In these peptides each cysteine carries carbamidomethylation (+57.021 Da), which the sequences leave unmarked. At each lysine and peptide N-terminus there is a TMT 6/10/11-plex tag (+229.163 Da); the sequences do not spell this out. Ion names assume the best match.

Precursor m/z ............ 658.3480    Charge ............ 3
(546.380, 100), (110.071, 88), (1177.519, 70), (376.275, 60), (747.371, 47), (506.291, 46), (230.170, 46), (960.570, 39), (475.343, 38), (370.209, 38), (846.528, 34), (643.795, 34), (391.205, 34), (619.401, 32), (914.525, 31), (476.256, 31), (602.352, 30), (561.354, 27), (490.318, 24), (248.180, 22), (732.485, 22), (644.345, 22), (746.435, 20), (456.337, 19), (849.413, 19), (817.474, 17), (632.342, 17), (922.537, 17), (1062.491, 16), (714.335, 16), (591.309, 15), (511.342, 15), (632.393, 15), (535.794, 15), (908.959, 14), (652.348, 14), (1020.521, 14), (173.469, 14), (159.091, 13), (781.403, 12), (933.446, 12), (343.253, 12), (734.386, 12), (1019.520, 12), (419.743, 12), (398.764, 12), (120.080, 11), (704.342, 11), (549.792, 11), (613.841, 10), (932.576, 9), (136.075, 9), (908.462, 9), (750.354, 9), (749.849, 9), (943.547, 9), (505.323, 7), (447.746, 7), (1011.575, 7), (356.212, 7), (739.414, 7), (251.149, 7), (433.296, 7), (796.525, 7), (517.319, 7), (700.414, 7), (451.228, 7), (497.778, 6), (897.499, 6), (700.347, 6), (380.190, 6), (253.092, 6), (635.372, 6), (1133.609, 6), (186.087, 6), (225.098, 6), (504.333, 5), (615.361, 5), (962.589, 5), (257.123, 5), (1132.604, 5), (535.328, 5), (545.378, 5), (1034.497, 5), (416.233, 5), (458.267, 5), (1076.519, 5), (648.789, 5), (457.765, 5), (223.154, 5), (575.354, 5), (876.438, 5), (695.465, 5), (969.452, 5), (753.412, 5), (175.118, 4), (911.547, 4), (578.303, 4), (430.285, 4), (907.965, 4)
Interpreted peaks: 376.275 y1 +K | 475.343 y2 +V | 546.380 y3 +A | 796.525 y5 +HL | 398.764 y5²⁺ | 911.547 y6 +D | 613.841 y8²⁺ +WE | 430.285 b2 +SL | 517.319 b3 +S | 632.342 b4 +N[Deamidated] | 747.371 b5 +D | 933.446 b6 +W | 1062.491 b7 +E | 1177.519 b8 +D | 714.335 b10²⁺ +HL | 749.849 b11²⁺ +A | 648.789 b9-H2O²⁺ | 1034.497 a7 | 652.348 precursor-H2O³⁺ | 110.071 imm. H | 159.091 imm. W | 230.170 intact tag | 750.354 b11²⁺ isotope
Rank 1: SLSN[Deamidated]DWEDHLAVK, confident
Modified residues: deamidation on N4 | Calculated monoisotopic mass: 1972.0308 Da | Share of listed intensity explained: 38% | Backbone bonds with an ion: 10 of 12

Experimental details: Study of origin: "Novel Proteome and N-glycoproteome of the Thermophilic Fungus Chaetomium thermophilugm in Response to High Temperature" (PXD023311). The origin of the sample is Thermochaetoides thermophila. Sample details: strain: CGMCC 3.17990; material: mycelium; medium: CCM medium; time: 3 days growth; temperature: 30, 50 and 55 °C mixed in one TMT set; fraction: 9. The digesting enzyme was trypsin. The fragmentation method was HCD, and the measurements were made on Q Exactive Plus.